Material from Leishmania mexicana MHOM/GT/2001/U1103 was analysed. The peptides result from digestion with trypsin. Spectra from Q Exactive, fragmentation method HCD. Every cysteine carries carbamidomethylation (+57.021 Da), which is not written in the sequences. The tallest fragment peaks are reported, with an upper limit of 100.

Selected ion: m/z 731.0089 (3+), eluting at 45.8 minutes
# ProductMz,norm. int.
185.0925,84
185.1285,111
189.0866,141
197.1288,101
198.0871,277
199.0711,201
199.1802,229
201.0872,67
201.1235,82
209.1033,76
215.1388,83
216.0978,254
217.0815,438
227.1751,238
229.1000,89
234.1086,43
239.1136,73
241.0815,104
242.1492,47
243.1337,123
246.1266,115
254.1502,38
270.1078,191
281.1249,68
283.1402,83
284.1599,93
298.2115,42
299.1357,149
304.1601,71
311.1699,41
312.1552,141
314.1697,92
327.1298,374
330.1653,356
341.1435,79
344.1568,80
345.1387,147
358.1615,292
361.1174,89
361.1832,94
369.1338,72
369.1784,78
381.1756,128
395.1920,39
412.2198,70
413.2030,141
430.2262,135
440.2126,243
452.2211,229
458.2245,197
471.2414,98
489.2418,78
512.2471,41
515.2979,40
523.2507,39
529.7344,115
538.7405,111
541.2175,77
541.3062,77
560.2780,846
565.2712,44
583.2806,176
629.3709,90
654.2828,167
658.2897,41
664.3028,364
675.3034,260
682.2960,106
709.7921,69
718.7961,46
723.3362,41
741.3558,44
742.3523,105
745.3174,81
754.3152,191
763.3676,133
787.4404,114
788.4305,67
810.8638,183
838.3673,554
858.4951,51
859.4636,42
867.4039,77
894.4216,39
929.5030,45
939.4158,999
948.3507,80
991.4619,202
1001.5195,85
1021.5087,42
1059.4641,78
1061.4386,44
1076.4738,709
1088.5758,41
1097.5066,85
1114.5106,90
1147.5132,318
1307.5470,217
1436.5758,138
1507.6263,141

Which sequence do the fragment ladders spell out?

Precursor neutral mass is 2190.005 Da (m/z 731.0089, charge state 3+).

The y ions, taken from the C-terminus, build up from water plus a proton (19.018):
y2 304.1601: +285.1423 = a gap consistent with E + R, or V + W
y3 361.1832: +57.0231 = G
y4 489.2418: +128.0586 = Q
y5 560.2780: +71.0362 = A
y6 675.3034: +115.0254 = D
y7 838.3673: +163.0639 = Y
y8 939.4158: +101.0485 = T
y9 1076.4738: +137.0580 = H
y10 1147.5132: +71.0394 = A
y11 1307.5470: +160.0338 = C(+57.02)
y12 1436.5758: +129.0288 = E
y13 1507.6263: +71.0505 = A
Remaining mass between the last y ion and MH+: 683.39 = a gap of unknown composition

We read the b series from the N-terminus, starting from a proton (1.007):
b 216.0978: +215.0905 = a gap consistent with N + T, or Q + S
b 345.1387: +129.0409 = E
b 458.2245: +113.0858 = L/I

The complement of y 1507.6263 lies 226.17 from b 458.2245: maybe L/I + L/I

From these steps alone: <gap 215.0905>EL<gap 226.17>AECAHTYDAQG<gap 285.1423>. I and L are not distinguished.

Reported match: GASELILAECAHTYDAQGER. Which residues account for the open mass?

215.0905 = GAS (calculated 215.091)
226.17 = IL (calculated 226.168)
285.1423 = ER (calculated 285.144)
Peptide mass: 2190.001 Da (calculated).

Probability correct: 0.99
Fragment matches:
  304.1601 y2 +ER
  361.1832 y3 +G
  489.2418 y4 +Q
  560.2780 y5 +A
  675.3034 y6 +D
  838.3673 y7 +Y
  939.4158 y8 +T
  1076.4738 y9 +H
  538.7405 y9++
  1147.5132 y10 +A
  1307.5470 y11 +C
  1436.5758 y12 +E
  718.7961 y12++
  1507.6263 y13 +A
  754.3152 y13++
  810.8638 y14++ +L
  867.4039 y15++ +I
  216.0978 b3 +GAS
  345.1387 b4 +E
  458.2245 b5 +L
  344.1568 y3-NH3
  529.7344 y9-H2O++
  709.7921 y12-H2O++
  745.3174 y13-H2O++
  198.0871 b3-H2O
  327.1298 b4-H2O
  440.2126 b5-H2O
  430.2262 a5
  185.1285 internal LA
  189.0866 internal SE-CO
  199.0711 internal SE-H2O
  199.1802 internal LI-CO
  201.0872 internal AE
  209.1033 internal AH
  215.1388 internal EL-CO
  217.0815 internal SE
  227.1751 internal LI
  239.1136 internal HT
  243.1337 internal EL
  298.2115 internal ILA
  312.1552 internal SEL-H2O
  314.1697 internal LAE
  330.1653 internal SEL
  361.1174 internal AEC
  369.1338 internal CAH